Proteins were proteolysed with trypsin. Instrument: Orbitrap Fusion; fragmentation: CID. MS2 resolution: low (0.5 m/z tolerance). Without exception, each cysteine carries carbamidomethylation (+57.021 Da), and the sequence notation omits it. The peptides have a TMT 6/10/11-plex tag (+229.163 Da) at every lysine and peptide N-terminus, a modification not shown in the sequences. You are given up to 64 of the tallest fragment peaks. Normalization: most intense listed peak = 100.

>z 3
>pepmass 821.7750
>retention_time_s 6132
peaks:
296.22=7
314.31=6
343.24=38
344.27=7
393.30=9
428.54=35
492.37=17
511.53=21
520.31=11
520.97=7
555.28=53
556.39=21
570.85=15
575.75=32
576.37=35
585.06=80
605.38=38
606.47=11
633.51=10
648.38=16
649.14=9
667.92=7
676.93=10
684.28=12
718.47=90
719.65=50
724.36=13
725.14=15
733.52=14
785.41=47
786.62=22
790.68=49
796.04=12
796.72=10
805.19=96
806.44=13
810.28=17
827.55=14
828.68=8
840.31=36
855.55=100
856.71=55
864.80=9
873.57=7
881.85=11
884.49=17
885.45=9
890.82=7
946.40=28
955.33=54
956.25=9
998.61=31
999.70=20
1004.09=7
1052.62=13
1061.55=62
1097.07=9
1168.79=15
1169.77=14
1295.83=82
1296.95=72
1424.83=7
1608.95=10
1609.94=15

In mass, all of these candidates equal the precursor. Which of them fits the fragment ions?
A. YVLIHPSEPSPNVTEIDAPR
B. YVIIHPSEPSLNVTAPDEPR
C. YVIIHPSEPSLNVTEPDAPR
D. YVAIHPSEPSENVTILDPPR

Answer: C
b and y ions matched in the spectrum: 23 for A, 27 for B, 30 for C and 4 for D.

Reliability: 99%
Marked peaks: 343.24 (y3) | 393.30 (b1) | 428.54 (b5 2+) | 492.37 (b2) | 520.31 (b7 2+) | 555.28 (y5) | 585.06 (b8 2+) | 605.38 (b3) | 606.47 (b3 M+1) | 633.51 (b9 2+) | 648.38 (y12 2+) | 667.92 (b10-H2O 2+) | 676.93 (b10 2+) | 684.28 (y6) | 718.47 (b4) | 719.65 (b4 M+1) | 724.36 (b11-H2O 2+) | 733.52 (b11 2+) | 785.41 (y7) | 790.68 (b12 2+) | 796.04 (y15-H2O 2+) | 805.19 (y15 2+) | 827.55 (a5) | 840.31 (b13 2+) | 855.55 (b5) | 856.71 (b5 M+1) | 873.57 (y16 2+) | 884.49 (y8) | 885.45 (y8 M+1) | 890.82 (b14 2+) | 955.33 (b15 2+) | 998.61 (y9) | 999.70 (y9 M+1) | 1061.55 (b17 2+) | 1097.07 (b18 2+) | 1168.79 (b8) | 1169.77 (b8 M+1) | 1295.83 (y12) | 1296.95 (y12 M+1) | 1424.83 (y13) | 1608.95 (y15)